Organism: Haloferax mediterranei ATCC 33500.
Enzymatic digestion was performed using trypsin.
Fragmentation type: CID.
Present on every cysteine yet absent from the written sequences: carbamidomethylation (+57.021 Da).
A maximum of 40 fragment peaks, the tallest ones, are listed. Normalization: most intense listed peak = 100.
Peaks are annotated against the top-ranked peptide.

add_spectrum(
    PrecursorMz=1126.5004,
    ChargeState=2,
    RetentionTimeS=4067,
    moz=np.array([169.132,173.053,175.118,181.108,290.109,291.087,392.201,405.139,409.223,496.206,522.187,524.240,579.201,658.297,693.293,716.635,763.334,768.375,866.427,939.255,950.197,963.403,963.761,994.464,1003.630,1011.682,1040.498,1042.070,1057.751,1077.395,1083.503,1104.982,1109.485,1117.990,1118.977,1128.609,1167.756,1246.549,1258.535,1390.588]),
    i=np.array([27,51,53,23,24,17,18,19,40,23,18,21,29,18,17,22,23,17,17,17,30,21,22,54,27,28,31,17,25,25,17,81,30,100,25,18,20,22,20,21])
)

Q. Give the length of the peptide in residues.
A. Residues: 20.

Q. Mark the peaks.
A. y1 +R (175.118); y3 +YA (409.223); y4 +D (524.240); y6 +MI (768.375); y8 +PE (994.464); y9 +D (1109.485); y10 +H (1246.549); y12 +GS (1390.588); b1 +[Carbamyl]-E (173.053); b4 +YEG (522.187); b5 +G (579.201); b7 +IA (763.334); b12 (1258.535); y11-H2O^2 (658.297); p-NH3^2 (1117.990)

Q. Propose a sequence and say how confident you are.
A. [Carbamyl]-EYEGGIAVGSHDPEMIDYAR
Conf.: probable
Other candidates: n/a

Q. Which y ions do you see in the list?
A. y1, y3, y4, y6, y8, y9, y10 and y12.

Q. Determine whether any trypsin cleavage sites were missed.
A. Missed sites: 0.

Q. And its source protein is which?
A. proline dehydrogenase (yusM, I3R1E5), residues 192 to 211.